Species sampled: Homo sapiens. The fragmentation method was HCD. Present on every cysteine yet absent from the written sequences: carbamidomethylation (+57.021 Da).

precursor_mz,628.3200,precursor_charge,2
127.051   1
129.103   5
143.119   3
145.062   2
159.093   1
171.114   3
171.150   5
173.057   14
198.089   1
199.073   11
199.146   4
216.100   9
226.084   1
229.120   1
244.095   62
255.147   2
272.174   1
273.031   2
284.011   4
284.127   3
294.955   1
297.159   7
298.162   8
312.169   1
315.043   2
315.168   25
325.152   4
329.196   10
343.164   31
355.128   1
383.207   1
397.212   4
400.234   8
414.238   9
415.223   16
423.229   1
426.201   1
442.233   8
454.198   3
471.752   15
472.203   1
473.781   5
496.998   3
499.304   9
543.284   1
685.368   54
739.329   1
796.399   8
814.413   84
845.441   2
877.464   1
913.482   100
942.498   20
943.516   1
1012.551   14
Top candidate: N[+0.9840]GAVVEGEVAGPR - secure, 99%
Modifications: deamidation on N1 | Chemical formula: C52H86N16O20 | Theoretical neutral mass: 1254.6204 Da | Share of listed intensity explained: 79% | Backbone bonds with an ion: 9 of 12 | Source protein: Leucine-rich repeat and immunoglobulin-like domain-containing nogo receptor-interacting protein 2 (LINGO2, Q7L985) | Protein positions: 587-599 | Organism: Homo sapiens | Residues whose order the peaks leave open: N1-G2, G7-E8, P12-R13
Marked peaks: 913.48 y9; 814.41 y8; 244.10 b3; 685.37 y7; 343.16 b4; 315.17 a4; 173.06 b2; 1012.55 y10; 329.20 y3; 414.24 a5; 216.10 a3; 499.30 y5; 400.23 y4; 442.23 b5; 796.40 y8-H2O; 171.15 int(VV-CO); 199.15 int(VV); 325.15 b4-H2O; 171.11 int(AV); 143.12 int(AV-CO); 145.06 a2; 255.15 y2-NH3; 229.12 int(VE); 383.21 y4-NH3; 312.17 y3-NH3; 226.08 b3-H2O; 272.17 y2; 739.33 b8-H2O